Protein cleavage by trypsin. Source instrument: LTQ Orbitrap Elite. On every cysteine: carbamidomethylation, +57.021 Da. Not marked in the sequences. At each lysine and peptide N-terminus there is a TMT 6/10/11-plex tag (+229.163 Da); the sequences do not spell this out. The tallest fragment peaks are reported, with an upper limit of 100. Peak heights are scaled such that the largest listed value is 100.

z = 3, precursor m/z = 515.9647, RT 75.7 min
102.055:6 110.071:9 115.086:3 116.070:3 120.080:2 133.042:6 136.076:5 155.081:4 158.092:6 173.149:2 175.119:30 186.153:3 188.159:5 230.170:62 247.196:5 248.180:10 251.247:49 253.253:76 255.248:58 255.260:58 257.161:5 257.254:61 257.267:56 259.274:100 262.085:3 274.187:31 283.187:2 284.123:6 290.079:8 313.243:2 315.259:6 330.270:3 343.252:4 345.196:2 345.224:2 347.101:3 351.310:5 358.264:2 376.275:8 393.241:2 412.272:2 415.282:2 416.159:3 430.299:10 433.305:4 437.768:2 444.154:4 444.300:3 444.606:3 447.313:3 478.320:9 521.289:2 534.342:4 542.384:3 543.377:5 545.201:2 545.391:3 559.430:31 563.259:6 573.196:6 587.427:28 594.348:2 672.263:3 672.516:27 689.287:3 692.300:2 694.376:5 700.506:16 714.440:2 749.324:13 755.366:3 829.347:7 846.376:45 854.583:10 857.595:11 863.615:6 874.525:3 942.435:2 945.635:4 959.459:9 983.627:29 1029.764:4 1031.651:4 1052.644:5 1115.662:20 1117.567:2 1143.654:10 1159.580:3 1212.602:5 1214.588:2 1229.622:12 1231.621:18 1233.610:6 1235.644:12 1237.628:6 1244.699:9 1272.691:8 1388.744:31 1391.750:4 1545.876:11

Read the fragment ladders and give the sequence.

The precursor appears at m/z 515.9647 with charge 3+; its neutral mass is 1544.872 Da.

y series from the C-terminal end, starting value H2O + H+ (19.018):
y1 175.119: +156.101 = R
y2 274.187: +99.068 = V
y4 563.259: +289.072 = possibly C(+57.02) + E
y5 692.300: +129.041 = E
y6 749.324: +57.024 = G
y7 846.376: +97.052 = P
y8 959.459: +113.083 = L/I
MH+ exceeds the last y ion by 586.42, corresponding to K(+229.16) with the terminal +229.16

b series | from N-terminus | start H+ (1.007):
b1 587.427: +586.420 = K(+229.16) with the terminal +229.16
b2 700.506: +113.079 = L/I
b4 854.583: +154.077 = possibly G + P
b5 983.627: +129.044 = E
b6 1143.654: +160.027 = C(+57.02)
b7 1272.691: +129.037 = E
What is left from the last b ion to MH+ less water: 255.18 = possibly R + V

Matched to KLPGECEVR, 1544.875 Da calc. The mass differences alone cannot distinguish L from I.

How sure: high, 99%
Identified fragments: y1 at 175.119, y2 at 274.187, y4 at 563.259, y5 at 692.300, y6 at 749.324, y7 at 846.376, y8 at 959.459, b1 at 587.427, b2 at 700.506, b4 at 854.583, b5 at 983.627, b6 at 1143.654, b7 at 1272.691, y1-NH3 at 158.092, y2-NH3 at 257.161, y7-NH3 at 829.347, y8-NH3 at 942.435, a1 at 559.430, a2 at 672.516, a6 at 1115.662, a7 at 1244.699, precursor at 1545.876, int PGE at 284.123, int GEC at 347.101, int PGEC at 444.154, int PGECE at 573.196, int PGECEV at 672.263, E immonium at 102.055, C(cam) immonium at 133.042, whole tag at 230.170